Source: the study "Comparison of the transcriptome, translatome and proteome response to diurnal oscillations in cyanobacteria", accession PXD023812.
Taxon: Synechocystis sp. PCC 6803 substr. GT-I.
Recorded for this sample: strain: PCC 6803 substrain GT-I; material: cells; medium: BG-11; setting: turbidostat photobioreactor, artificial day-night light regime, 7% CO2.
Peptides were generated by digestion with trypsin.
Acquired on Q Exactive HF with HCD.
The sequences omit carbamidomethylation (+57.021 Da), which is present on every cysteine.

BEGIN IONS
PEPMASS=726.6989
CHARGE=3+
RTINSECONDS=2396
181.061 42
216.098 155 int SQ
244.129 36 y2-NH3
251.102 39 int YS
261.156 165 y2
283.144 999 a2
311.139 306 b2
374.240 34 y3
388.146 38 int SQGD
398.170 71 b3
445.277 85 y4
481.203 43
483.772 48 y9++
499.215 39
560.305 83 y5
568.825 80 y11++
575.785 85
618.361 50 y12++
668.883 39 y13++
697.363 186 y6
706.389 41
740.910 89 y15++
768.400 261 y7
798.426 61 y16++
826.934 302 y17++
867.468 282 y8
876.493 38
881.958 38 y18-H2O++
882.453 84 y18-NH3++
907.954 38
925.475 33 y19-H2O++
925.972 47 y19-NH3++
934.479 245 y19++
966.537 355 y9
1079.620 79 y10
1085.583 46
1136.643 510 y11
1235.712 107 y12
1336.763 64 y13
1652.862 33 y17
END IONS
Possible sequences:
* FYSQGDGSTVGIVVAHDAINK - 99%
Modifications: none | Molecular formula: C96H148N26O32 | Calculated mass: 2177.0753 Da | Intensity explained: 93% | Bond coverage: 17 of 20 | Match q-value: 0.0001 | Protein match: Phosphoglycerate mutase (gpmB, P72649) | Protein positions: 269-289 | Taxon: Synechocystis sp. | Precursor neutral mass: 2177.075 Da | Residues the ladder does not order: F1-Y2, G7-S8, N20-K21